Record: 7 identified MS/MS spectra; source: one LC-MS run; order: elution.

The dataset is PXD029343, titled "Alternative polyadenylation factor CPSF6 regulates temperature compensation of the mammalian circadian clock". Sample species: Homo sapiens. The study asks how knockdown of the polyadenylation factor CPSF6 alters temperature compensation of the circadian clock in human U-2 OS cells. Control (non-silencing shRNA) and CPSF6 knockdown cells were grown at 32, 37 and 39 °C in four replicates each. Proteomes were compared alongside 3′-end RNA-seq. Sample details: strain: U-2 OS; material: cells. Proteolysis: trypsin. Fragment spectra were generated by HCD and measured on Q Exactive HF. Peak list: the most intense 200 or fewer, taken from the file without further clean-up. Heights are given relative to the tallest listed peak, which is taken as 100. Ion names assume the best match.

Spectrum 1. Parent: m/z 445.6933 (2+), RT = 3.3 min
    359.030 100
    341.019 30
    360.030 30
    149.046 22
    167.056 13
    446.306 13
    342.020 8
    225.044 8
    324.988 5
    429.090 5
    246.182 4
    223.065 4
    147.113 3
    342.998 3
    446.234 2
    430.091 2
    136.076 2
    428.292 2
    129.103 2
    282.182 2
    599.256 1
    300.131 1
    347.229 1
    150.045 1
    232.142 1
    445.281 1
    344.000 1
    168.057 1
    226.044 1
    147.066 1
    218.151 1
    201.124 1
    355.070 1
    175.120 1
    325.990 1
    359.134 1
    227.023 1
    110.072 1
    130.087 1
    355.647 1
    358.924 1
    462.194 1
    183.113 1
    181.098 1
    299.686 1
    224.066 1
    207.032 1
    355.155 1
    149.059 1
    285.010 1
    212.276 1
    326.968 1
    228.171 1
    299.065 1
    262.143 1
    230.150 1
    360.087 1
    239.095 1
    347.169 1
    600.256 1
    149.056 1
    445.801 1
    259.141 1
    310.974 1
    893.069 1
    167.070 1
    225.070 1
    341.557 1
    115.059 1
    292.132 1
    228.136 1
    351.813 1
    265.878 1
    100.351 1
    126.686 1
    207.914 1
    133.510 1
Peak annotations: 175.120 y1 | 232.142 y2 | 347.169 y3 | 462.194 y4 | 599.256 y5 | 300.131 y5++ | 292.132 b2 | 355.155 y6-H2O++ | 355.647 y6-NH3++ | 110.072 immonium H | 136.076 immonium Y | 600.256 y5 M+1
Matches: {"YQHDDGR": "fairly high"}
Elemental formula: C36H51N13O14
Monoisotopic mass: 889.3678 Da
Intensity explained: 4%
Precursor neutral mass: 889.372 Da

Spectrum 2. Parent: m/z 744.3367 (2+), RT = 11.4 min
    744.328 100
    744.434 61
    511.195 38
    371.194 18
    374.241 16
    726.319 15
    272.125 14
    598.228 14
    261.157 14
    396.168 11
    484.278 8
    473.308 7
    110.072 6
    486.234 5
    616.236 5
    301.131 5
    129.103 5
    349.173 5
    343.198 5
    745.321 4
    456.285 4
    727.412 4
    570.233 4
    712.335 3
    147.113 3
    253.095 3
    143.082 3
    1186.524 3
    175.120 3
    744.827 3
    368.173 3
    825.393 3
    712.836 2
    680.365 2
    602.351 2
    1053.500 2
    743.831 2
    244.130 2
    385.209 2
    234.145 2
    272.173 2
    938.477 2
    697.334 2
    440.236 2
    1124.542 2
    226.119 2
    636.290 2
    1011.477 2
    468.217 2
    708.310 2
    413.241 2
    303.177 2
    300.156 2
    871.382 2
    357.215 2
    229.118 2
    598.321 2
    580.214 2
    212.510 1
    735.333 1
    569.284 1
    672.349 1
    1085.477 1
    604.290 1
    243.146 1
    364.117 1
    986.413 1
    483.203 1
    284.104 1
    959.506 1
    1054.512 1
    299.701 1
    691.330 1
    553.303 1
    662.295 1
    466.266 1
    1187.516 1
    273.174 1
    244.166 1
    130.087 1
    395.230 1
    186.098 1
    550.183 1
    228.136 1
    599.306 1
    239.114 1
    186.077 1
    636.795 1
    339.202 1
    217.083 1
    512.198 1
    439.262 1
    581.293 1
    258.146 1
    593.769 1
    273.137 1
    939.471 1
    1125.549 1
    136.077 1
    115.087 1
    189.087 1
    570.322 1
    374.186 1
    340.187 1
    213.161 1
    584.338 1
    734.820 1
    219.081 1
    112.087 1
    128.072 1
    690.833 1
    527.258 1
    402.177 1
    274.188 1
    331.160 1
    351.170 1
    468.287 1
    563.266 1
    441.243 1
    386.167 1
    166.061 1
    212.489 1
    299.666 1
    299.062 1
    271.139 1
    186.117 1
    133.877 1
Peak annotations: 175.120 y1 | 303.177 y2 | 440.236 y3 | 569.284 y4 | 697.334 y5 | 825.393 y6 | 938.477 y7 | 1053.500 y8 | 527.258 y8++ | 1124.542 y9 | 636.290 y10++ | 217.083 b2 | 364.117 b3 | 550.183 b5 | 604.290 y10-CH4SO++ | 189.087 a2 | 712.335 p-CH4SO++ | 735.333 p-H2O++ | 744.328 p++ | 110.072 immonium H | 112.087 immonium R-NH3 | 441.243 y3 M+1 | 636.795 y10++ M+1 | 712.836 p-CH4SO++ M+1 | 744.827 p++ M+1 | 1054.512 y8 M+1 | 1125.549 y9 M+1
Matches: {"SEM[+15.9949]ADLQQEHQR": "fairly high"}
Elemental formula: C58H94N20O24S
Monoisotopic mass: 1486.6471 Da
Intensity explained: 29%
Precursor neutral mass: 1486.659 Da

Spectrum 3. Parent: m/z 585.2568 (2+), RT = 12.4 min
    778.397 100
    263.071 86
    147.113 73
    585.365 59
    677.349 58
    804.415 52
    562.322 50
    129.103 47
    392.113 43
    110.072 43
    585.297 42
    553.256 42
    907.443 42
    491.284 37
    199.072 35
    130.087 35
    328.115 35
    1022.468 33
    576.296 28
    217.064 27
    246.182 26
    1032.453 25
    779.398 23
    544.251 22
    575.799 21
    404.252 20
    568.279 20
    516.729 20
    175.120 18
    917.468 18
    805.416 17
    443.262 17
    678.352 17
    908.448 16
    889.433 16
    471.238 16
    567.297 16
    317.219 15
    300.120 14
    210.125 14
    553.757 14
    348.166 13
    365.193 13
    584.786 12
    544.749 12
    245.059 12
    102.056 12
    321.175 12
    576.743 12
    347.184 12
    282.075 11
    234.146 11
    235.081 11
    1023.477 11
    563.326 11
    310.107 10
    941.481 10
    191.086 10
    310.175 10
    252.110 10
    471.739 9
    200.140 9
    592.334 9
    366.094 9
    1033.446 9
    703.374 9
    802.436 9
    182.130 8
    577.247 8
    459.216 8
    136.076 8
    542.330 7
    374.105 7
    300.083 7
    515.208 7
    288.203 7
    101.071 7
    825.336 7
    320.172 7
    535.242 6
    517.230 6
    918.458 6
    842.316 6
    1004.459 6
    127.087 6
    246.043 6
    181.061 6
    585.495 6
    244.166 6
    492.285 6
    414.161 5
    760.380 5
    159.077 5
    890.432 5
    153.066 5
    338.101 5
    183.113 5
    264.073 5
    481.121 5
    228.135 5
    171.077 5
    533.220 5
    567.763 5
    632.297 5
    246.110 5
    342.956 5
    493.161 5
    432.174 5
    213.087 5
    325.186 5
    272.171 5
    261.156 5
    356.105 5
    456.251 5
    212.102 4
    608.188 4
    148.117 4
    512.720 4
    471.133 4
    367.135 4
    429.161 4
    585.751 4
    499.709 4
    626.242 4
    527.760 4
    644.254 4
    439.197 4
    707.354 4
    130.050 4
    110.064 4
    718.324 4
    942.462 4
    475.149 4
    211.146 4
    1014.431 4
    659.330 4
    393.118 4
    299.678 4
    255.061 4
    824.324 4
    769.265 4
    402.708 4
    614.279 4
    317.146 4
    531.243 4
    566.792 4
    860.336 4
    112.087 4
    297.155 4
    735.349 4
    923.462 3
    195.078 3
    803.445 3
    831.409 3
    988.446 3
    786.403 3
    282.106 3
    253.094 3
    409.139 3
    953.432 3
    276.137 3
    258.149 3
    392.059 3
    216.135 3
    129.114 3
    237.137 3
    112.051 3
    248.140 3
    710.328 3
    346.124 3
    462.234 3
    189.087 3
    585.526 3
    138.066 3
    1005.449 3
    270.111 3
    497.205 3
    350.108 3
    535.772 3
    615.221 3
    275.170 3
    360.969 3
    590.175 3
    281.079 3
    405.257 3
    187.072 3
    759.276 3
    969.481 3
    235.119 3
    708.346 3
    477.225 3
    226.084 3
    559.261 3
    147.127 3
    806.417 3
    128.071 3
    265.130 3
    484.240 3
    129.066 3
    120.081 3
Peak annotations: 147.113 y1 | 246.182 y2 | 317.219 y3 | 404.252 y4 | 491.284 y5 | 562.322 y6 | 677.349 y7 | 778.397 y8 | 907.443 y9 | 1022.468 y10 | 263.071 b2 | 392.113 b3 | 493.161 b4 | 608.188 b5 | 129.103 y1-H2O | 130.087 y1-NH3 | 760.380 y8-H2O | 889.433 y9-H2O | 1004.459 y10-H2O | 1005.449 y10-NH3 | 199.072 b2-CH4SO | 245.059 b2-H2O | 328.115 b3-CH4SO | 374.105 b3-H2O | 429.161 b4-CH4SO | 475.149 b4-H2O | 590.175 b5-H2O | 860.336 b9-CH4SO | 553.256 p-CH4SO++ | 576.743 p-NH3++ | 159.077 int. AS | 187.072 int. DA | 246.110 int. ASS | 317.146 int. ASSA | 346.124 int. DET | 102.056 immonium E | 148.117 y1 M+1 | 264.073 b2 M+1 | 393.118 b3 M+1 | 405.257 y4 M+1 | 492.285 y5 M+1 | 553.757 p-CH4SO++ M+1 | 563.326 y6 M+1 | 577.247 p-NH3++ M+1 | 678.352 y7 M+1 | 779.398 y8 M+1 | 890.432 y9-H2O M+1 | 908.448 y9 M+1 | 1023.477 y10 M+1
Matches: {"M[+15.9949]DETDASSAVK": "high"}
Elemental formula: C45H76N12O22S
Monoisotopic mass: 1168.4918 Da
Intensity explained: 47%
Precursor neutral mass: 1168.499 Da
Likely also present: QVHPDTGISSK (2+), giving 228.135 b2 | 234.146 y2 | 365.193 b3 | 592.334 y6 | 735.349 b7 | 804.415 y8

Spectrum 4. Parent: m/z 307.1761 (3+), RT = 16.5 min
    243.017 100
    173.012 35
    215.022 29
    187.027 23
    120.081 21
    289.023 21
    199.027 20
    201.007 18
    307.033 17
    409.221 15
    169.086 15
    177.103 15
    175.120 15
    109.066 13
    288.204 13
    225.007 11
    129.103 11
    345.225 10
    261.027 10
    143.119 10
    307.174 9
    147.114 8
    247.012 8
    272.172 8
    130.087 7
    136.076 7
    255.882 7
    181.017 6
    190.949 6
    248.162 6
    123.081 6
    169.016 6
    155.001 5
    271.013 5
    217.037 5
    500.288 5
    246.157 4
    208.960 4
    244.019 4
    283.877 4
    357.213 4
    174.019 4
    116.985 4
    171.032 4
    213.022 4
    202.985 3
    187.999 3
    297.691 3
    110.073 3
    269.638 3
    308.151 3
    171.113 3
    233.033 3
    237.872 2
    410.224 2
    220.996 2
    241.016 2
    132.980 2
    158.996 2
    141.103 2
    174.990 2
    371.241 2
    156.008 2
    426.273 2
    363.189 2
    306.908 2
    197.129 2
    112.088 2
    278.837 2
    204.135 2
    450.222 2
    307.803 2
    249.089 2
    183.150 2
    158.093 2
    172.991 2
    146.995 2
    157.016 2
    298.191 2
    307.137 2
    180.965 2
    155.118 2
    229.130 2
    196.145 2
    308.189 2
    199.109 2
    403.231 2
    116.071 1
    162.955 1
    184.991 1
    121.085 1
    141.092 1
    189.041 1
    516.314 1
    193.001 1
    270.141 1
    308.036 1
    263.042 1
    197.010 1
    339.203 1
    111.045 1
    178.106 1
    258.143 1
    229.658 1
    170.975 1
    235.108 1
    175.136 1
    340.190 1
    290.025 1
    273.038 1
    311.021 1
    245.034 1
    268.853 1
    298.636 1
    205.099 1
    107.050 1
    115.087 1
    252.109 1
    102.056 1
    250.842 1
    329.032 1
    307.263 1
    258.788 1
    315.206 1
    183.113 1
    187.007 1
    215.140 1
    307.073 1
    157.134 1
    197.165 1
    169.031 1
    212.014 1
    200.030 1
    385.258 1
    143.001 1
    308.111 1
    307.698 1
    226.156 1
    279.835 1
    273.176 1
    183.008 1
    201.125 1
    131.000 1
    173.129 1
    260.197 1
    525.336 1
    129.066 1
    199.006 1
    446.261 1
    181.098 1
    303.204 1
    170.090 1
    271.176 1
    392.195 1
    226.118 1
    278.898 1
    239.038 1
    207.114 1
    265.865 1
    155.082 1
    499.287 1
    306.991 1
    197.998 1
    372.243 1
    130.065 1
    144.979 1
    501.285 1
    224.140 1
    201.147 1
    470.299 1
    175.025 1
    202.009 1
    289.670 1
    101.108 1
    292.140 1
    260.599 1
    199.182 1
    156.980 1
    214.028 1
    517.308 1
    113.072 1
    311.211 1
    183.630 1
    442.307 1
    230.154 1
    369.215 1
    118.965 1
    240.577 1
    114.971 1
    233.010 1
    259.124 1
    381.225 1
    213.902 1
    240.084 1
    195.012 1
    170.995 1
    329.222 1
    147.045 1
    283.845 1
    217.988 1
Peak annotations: 147.114 y1 | 248.162 y2 | 363.189 y3 | 450.222 y4 | 357.213 b3 | 470.299 b4 | 129.103 y1-H2O | 130.087 y1-NH3 | 230.154 y2-H2O | 116.071 y2-NH3++ | 339.203 b3-H2O | 340.190 b3-NH3 | 101.108 a1 | 329.222 a3 | 442.307 a4 | 307.174 p+++
Matches: {"KLDLSDTK": "fairly high"}
Elemental formula: C39H70N10O15
Monoisotopic mass: 918.5022 Da
Intensity explained: 8%
Precursor neutral mass: 918.506 Da

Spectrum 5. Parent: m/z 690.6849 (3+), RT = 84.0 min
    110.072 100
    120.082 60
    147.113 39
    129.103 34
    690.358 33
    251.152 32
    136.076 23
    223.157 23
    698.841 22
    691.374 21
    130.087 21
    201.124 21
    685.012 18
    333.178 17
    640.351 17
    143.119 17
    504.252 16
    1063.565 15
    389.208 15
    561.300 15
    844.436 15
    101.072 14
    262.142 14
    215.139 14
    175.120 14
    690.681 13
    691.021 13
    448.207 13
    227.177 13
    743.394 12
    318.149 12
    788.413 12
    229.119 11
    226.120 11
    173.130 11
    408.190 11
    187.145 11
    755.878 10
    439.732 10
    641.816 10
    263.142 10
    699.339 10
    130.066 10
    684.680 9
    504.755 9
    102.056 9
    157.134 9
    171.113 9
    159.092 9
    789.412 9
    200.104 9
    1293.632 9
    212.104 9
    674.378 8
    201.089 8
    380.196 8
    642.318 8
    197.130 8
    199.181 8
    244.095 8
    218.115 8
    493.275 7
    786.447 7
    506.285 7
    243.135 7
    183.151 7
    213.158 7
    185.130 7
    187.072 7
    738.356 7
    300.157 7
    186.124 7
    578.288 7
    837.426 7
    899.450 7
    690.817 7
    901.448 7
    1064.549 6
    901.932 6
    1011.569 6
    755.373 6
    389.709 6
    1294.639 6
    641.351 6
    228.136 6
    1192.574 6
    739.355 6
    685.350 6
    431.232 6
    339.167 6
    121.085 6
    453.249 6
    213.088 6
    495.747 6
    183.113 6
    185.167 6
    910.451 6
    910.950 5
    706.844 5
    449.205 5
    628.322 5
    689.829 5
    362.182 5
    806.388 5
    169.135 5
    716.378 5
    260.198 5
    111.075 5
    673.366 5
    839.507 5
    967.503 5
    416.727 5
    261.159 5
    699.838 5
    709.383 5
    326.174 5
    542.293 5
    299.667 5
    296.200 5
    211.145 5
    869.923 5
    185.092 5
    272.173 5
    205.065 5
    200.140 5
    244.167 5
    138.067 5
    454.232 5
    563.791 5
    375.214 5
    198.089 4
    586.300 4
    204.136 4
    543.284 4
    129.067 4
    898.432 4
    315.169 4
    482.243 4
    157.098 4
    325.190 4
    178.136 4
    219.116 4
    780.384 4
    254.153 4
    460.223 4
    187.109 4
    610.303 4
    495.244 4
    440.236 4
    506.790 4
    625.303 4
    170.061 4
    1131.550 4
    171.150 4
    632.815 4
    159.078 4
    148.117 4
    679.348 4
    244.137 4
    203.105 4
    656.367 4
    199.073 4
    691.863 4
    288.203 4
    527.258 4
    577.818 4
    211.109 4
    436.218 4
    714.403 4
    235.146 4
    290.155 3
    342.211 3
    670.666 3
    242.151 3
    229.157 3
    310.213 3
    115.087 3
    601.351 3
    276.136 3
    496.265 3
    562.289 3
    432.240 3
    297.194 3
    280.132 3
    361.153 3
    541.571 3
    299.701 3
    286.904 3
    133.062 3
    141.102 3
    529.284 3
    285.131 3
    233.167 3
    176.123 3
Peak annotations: 147.113 y1 | 262.142 y2 | 333.178 y3 | 448.207 y4 | 561.300 y5 | 674.378 y6 | 788.413 y7 | 1192.574 y10 | 1293.632 y11 | 910.451 y15++ | 251.152 b2 | 380.196 b3 | 493.275 b4 | 640.351 b5 | 389.208 b6++ | 439.732 b7++ | 504.252 b8++ | 641.816 b10++ | 698.841 b11++ | 755.373 b12++ | 129.103 y1-H2O | 130.087 y1-NH3 | 315.169 y3-H2O | 543.284 y5-H2O | 656.367 y6-H2O | 899.450 y8-NH3 | 706.844 y12-H2O++ | 780.384 y13-H2O++ | 837.426 y14-NH3++ | 901.448 y15-H2O++ | 901.932 y15-NH3++ | 362.182 b3-H2O | 495.244 b8-H2O++ | 632.815 b10-H2O++ | 223.157 a2 | 684.680 p-H2O+++ | 685.012 p-NH3+++ | 690.681 p+++ | 159.078 int. DA-CO | 187.072 int. DA | 199.181 int. LL-CO | 200.140 int. NL-CO | 201.124 int. LD-CO | 215.139 int. LE-CO | 227.177 int. LL | 228.136 int. NL | 229.119 int. LD | 233.167 int. IF-CO | 243.135 int. LE | 261.159 int. IF | 276.136 int. FQ | 300.157 int. LDA | 101.072 immonium Q | 102.056 immonium E | 110.072 immonium H | 120.082 immonium F | 111.075 immonium H M+1 | 121.085 immonium F M+1 | 148.117 y1 M+1 | 389.709 b6++ M+1 | 440.236 b7++ M+1 | 504.755 b8++ M+1 | 641.351 b5 M+1 | 642.318 b10++ M+1 | 685.350 p-NH3+++ M+1 | 691.021 p+++ M+1 | 699.339 b11++ M+1 | 699.838 b11++ M+2 | 755.878 b12++ M+1 | 789.412 y7 M+1 | 910.950 y15++ M+1 | 1294.639 y11 M+1
Matches: {"HLEIFHTEFQNLLDADK": "high"}
Elemental formula: C94H140N24O29
Monoisotopic mass: 2069.0218 Da
Intensity explained: 54%
Precursor neutral mass: 2069.033 Da

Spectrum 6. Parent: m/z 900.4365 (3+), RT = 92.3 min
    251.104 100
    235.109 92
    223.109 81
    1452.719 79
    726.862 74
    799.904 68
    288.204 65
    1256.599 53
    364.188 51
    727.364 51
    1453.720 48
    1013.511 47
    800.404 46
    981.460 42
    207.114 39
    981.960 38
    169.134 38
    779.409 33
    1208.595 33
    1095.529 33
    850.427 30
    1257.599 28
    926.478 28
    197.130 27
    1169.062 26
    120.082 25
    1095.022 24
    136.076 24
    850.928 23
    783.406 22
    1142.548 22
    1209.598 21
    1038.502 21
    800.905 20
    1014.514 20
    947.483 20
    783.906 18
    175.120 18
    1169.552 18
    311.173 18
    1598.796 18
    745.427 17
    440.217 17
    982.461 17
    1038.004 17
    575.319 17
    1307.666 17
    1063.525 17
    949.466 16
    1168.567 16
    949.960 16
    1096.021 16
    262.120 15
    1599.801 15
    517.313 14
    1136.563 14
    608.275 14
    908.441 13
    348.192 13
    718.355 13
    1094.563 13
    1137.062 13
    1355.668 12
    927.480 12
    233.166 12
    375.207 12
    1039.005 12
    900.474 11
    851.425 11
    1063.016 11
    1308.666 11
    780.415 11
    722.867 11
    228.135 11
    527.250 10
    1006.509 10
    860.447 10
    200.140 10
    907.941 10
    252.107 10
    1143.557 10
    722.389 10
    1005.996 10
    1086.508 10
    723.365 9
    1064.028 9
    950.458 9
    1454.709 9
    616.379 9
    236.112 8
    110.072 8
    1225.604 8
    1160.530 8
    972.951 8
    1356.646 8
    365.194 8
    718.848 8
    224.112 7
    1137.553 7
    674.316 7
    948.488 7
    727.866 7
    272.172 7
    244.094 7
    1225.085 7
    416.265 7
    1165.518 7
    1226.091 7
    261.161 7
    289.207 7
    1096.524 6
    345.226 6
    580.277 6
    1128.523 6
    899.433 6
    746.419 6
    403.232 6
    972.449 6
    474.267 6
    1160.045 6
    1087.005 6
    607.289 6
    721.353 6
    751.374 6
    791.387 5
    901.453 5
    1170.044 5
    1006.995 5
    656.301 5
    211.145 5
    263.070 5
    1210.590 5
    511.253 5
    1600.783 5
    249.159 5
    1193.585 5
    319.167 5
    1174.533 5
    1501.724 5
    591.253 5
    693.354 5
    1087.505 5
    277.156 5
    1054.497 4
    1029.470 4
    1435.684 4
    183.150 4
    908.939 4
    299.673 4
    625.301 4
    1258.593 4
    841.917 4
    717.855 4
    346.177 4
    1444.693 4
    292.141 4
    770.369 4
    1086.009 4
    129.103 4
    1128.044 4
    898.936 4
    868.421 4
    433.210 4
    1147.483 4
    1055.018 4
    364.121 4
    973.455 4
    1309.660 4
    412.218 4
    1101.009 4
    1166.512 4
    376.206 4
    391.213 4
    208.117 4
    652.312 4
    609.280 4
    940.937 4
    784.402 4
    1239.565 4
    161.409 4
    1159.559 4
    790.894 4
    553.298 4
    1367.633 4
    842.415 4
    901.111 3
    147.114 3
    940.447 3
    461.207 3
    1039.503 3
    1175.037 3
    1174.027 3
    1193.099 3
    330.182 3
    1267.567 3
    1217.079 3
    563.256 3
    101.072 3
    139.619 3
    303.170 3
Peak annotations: 175.120 y1 | 288.204 y2 | 345.226 y3 | 416.265 y4 | 517.313 y5 | 616.379 y6 | 745.427 y7 | 860.447 y8 | 947.483 y9 | 1208.595 y11 | 1307.666 y12 | 722.867 y13++ | 751.374 y14++ | 1598.796 y15 | 799.904 y15++ | 850.427 y16++ | 907.941 y17++ | 981.460 y18++ | 1038.004 y19++ | 1095.022 y20++ | 1168.567 y21++ | 251.104 b2 | 364.188 b3 | 511.253 b4 | 625.301 b5 | 790.894 y15-H2O++ | 791.387 y15-NH3++ | 841.917 y16-NH3++ | 949.466 y18-CH4SO++ | 972.449 y18-H2O++ | 1005.996 y19-CH4SO++ | 1063.016 y20-CH4SO++ | 1086.009 y20-H2O++ | 1086.508 y20-NH3++ | 1136.563 y21-CH4SO++ | 1159.559 y21-H2O++ | 1160.045 y21-NH3++ | 346.177 b3-H2O | 607.289 b5-H2O | 608.275 b5-NH3 | 721.353 b6-NH3 | 223.109 a2 | 200.140 int. NI-CO | 228.135 int. NI | 233.166 int. LF-CO | 249.159 int. YL-CO | 261.161 int. LF | 262.120 int. FN | 263.070 int. M[+15.9949]D | 277.156 int. YL | 292.141 int. PGH | 364.121 int. M[+15.9949]DT | 375.207 int. LFN | 391.213 int. PGHV | 110.072 immonium H | 120.082 immonium F | 136.076 immonium Y | 224.112 a2 M+1 | 252.107 b2 M+1 | 289.207 y2 M+1 | 365.194 b3 M+1 | 609.280 b5-NH3 M+1 | 723.365 y13++ M+1 | 800.404 y15++ M+1 | 800.905 y15++ M+2 | 842.415 y16-NH3++ M+1 | 850.928 y16++ M+1 | 851.425 y16++ M+2 | 908.441 y17++ M+1 | 908.939 y17++ M+2 | 948.488 y9 M+1 | 949.960 y18-CH4SO++ M+1 | 950.458 y18-CH4SO++ M+2 | 972.951 y18-H2O++ M+1 | 973.455 y18-H2O++ M+2 | 981.960 y18++ M+1 | 982.461 y18++ M+2 | 1038.502 y19++ M+1 | 1039.005 y19++ M+2 | 1039.503 y19++ M+3 | 1063.525 y20-CH4SO++ M+1 | 1064.028 y20-CH4SO++ M+2 | 1087.005 y20-NH3++ M+1 | 1087.505 y20-NH3++ M+2 | 1095.529 y20++ M+1 | 1096.021 y20++ M+2 | 1096.524 y20++ M+3 | 1137.062 y21-CH4SO++ M+1 | 1169.062 y21++ M+1 | 1209.598 y11 M+1 | 1308.666 y12 M+1 | 1309.660 y12 M+2 | 1599.801 y15 M+1
Matches: {"SYLFNIM[+15.9949]DTPGHVNFSDEVTAGLR": "high"}
Elemental formula: C119H179N31O39S
Monoisotopic mass: 2698.2697 Da
Intensity explained: 53%
Precursor neutral mass: 2698.288 Da
Likely also present: AYLPVNESFGFTADLR (2+), giving 235.109 b2 | 348.192 b3 | 403.232 y3 | 474.267 y4 | 575.319 y5 | 722.389 y6 | 779.409 y7 | 926.478 y8 | 1013.511 y9 | 1142.548 y10 | 1256.599 y11 | 1355.668 y12 | 1452.719 y13

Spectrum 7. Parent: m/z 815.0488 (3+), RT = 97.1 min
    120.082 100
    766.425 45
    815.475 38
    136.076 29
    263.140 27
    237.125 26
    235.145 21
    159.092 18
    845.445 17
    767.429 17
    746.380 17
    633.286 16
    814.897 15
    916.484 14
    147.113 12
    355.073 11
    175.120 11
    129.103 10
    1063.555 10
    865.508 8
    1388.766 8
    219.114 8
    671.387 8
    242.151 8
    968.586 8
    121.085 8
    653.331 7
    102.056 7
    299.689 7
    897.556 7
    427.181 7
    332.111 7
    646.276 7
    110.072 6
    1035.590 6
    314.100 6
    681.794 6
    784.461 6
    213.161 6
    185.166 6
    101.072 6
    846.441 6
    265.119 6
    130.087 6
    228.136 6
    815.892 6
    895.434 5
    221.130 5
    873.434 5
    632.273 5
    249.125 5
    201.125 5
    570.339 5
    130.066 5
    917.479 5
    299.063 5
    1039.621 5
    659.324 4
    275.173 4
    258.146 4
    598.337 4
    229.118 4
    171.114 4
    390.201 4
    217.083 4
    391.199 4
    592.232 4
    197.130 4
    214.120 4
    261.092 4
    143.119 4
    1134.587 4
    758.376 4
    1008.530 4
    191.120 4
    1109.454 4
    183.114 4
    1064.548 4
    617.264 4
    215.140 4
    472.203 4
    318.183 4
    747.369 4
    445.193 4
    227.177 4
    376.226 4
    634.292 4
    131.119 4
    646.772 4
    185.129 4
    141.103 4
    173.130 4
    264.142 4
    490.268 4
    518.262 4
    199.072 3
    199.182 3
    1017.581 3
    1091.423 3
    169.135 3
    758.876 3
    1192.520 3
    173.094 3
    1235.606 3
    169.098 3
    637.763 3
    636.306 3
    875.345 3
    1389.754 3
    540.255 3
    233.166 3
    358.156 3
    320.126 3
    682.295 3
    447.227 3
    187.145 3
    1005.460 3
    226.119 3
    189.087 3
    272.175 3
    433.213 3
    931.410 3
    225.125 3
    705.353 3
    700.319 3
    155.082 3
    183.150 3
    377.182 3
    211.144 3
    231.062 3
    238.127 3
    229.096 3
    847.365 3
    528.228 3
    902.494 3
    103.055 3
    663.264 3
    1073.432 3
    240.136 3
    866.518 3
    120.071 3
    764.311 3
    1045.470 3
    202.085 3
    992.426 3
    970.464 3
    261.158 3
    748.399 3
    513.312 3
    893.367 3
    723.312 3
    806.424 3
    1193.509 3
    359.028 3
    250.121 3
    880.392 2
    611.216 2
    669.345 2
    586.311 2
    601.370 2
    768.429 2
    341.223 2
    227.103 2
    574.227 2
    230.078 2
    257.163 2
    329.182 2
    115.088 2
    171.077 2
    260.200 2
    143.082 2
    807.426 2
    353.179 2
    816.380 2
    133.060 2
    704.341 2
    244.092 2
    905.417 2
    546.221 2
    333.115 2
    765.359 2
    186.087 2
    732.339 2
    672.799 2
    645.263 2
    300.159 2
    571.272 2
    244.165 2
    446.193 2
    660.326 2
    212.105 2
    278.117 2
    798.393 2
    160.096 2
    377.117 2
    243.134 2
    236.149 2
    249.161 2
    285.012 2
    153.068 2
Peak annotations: 147.113 y1 | 275.173 y2 | 390.201 y3 | 518.262 y4 | 633.286 y5 | 746.380 y6 | 845.445 y7 | 916.484 y8 | 1063.555 y9 | 1134.587 y10 | 231.062 b2 | 332.111 b3 | 445.193 b4 | 592.232 b5 | 663.264 b6 | 764.311 b7 | 893.367 b8 | 1109.454 b10 | 129.103 y1-H2O | 130.087 y1-NH3 | 257.163 y2-H2O | 258.146 y2-NH3 | 314.100 b3-H2O | 427.181 b4-H2O | 574.227 b5-H2O | 645.263 b6-H2O | 700.319 b7-CH4SO | 875.345 b8-H2O | 1091.423 b10-H2O | 318.183 int. FAV | 391.199 int. TAFA | 433.213 int. TIM[+15.9949]A | 472.203 int. LDQD | 101.072 immonium Q | 102.056 immonium E | 120.082 immonium F | 121.085 immonium F M+1 | 333.115 b3 M+1 | 446.193 b4 M+1 | 634.292 y5 M+1 | 846.441 y7 M+1
Matches: {"DDTIM[+15.9949]ATESEVTAFAVLDQDQK": "high"}
Elemental formula: C102H163N25O42S
Monoisotopic mass: 2442.1108 Da
Intensity explained: 30%
Precursor neutral mass: 2442.125 Da